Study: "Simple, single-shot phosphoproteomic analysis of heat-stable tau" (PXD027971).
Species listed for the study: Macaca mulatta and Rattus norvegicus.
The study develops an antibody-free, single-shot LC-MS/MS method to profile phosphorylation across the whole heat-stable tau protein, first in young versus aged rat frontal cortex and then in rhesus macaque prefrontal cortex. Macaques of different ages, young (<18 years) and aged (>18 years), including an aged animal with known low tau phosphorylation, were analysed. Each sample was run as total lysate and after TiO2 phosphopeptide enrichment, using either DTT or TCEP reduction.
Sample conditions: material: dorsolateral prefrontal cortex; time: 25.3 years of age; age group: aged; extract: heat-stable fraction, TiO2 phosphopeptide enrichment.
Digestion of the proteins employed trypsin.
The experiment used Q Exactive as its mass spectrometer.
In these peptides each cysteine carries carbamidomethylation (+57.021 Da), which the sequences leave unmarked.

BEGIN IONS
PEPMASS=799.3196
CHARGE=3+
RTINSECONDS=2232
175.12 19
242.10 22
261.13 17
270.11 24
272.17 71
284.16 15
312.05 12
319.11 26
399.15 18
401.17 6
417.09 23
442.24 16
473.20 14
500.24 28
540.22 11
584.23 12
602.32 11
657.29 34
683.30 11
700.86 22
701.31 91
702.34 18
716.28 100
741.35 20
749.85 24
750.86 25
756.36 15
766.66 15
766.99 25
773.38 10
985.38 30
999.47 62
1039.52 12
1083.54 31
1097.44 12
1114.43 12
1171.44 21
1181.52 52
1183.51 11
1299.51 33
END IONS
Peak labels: 1097.44 (y_9) | 401.17 (b_3) | 716.28 (b_6) | 985.38 (b_9) | 1114.43 (b_10) | 1171.44 (b_11) | 1299.51 (b_12) | 773.38 (y_7-98) | 999.47 (y_9-98) | 500.24 (y_9-98(2+)) | 540.22 (y_9-18(2+)) | 657.29 (y_12-98(2+)) | 766.66 (parent-98(3+)) | 270.11 (internal PGD) | 399.15 (internal EPGD) | 584.23 (internal PGDEGQ) | 766.99 (parent-98(3+) M+1)
Candidates:
1) REDEGEPGDEGQPEDKGS(+79.97)QEK | strong, 90%
Mods: phosphorylation on S18 | Chemical formula: C91H143N28O46P | Mass error: -3.3 ppm | Backbone bonds with an ion: 6 of 20 | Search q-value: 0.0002 | Protein: Transcription elongation factor A like 6 (TCEAL6, F6V1R2) | Position in protein: 48-68 | Stretches of unproven order: R1-D3, E4-E6, P7-D9, P13-K21